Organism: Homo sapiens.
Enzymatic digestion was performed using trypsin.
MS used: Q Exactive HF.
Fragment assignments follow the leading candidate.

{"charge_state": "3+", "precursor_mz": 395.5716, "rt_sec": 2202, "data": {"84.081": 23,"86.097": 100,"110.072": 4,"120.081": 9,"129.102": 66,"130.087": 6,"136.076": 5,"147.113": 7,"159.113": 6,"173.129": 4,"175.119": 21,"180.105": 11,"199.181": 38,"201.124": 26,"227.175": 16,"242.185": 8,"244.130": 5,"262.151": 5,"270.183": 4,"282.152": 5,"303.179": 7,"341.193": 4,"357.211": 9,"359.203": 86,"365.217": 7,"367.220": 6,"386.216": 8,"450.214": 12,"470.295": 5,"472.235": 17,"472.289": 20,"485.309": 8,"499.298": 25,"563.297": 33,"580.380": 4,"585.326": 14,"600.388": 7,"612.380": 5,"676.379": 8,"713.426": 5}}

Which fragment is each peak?
84.081 (imm K-NH3), 86.097 (imm L/I), 175.119 (y1+), 180.105 (y3++), 201.124 (a2+), 242.185 (int. LK), 244.130 (int. KN(+0.98)), 262.151 (y2+), 341.193 (y3-H2O+), 357.211 (b3+), 359.203 (y3+), 470.295 (int. LKN(+0.98)I), 472.235 (b4+), 472.289 (y4+), 485.309 (int. KN(+0.98)IK), 585.326 (b5+), 600.388 (y5+), 713.426 (b6+)

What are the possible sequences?
DLKN(+0.98)IKIPSR [95%]

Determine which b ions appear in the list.
b3, b4, b5 and b6.

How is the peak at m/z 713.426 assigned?
Assignment for m/z 713.426: b6+, i.e. the first 6 residues (DLKNIK), charge 1+.

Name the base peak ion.
Assignment for m/z 86.097: imm L/I, i.e. the immonium ion of leucine or isoleucine.

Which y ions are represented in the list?
y1, y2, y3, y4 and y5.